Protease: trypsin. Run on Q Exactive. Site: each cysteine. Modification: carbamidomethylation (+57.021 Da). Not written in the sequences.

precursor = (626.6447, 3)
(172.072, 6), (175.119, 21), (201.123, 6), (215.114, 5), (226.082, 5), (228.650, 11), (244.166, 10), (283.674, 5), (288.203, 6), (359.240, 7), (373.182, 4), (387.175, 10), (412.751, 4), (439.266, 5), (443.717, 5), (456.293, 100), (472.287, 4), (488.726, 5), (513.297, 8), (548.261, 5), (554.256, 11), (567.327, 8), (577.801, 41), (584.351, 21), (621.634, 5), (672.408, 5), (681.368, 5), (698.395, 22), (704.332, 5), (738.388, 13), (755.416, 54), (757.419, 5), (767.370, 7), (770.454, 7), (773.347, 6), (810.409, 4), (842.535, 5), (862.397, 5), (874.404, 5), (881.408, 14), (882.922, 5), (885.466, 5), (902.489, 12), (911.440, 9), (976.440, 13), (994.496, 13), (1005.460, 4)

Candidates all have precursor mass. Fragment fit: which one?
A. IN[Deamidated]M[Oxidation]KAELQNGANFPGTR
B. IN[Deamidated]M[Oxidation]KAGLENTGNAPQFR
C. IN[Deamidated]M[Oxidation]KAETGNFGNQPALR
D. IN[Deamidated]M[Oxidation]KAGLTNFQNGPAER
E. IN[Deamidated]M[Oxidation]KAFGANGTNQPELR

Choice C (IN[Deamidated]M[Oxidation]KAETGNFGNQPALR).

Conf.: 95%
Assigned peaks: GN internal at 172.072; y1 at 175.119; a2 at 201.123; y4^2 at 228.650; y2 at 288.203; y3 at 359.240; y4-NH3 at 439.266; y4 at 456.293; b9^2 at 488.726; y5-NH3 at 567.327; y5 at 584.351; y6-NH3 at 681.368; y6 at 698.395; b6 at 704.332; y7-NH3 at 738.388; y7 at 755.416; b8 at 862.397; y16-NH3^2 at 874.404; y16^2 at 882.922; y8-NH3 at 885.466; y8 at 902.489; b9 at 976.440